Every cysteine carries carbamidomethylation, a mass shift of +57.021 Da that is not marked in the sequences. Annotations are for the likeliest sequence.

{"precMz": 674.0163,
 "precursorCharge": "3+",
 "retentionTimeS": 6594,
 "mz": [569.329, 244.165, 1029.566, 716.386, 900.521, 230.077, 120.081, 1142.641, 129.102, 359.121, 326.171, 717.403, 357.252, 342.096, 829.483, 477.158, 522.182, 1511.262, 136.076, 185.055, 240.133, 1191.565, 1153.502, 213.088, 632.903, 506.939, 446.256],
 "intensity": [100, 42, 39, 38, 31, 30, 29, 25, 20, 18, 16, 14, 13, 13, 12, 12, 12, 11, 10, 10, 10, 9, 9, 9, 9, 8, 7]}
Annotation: [(244.165, "y2 +PK"), (357.252, "y3 +L"), (569.329, "y5 +PD"), (829.483, "y7 +LF"), (900.521, "y8 +A"), (1029.566, "y9 +E"), (1142.641, "y10 +L"), (230.077, "b2 +DN"), (359.121, "b3 +E"), (522.182, "b4 +Y"), (1191.565, "b10"), (129.102, "y1-H2O"), (342.096, "b3-NH3"), (213.088, "internal PD"), (326.171, "internal PDL"), (120.081, "Imm-F"), (136.076, "Imm-Y")]
Matches:
* DNEYVEKLEALFPDLPK, confident
Modified residues: none | Formula: C93H142N20O30 | Error: +3.5 ppm | Matched intensity: 77% | Bond coverage: 10 of 16 | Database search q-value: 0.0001

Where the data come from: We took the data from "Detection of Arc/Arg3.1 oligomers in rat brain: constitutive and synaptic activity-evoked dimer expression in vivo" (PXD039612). The sample was sourced from Rattus norvegicus. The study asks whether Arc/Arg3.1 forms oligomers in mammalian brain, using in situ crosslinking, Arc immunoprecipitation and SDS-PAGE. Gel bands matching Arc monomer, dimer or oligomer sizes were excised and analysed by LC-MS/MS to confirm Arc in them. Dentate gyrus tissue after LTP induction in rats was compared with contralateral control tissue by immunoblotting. Digestion protease: trypsin. Fragmentation by HCD; spectra measured on Orbitrap Exploris 480.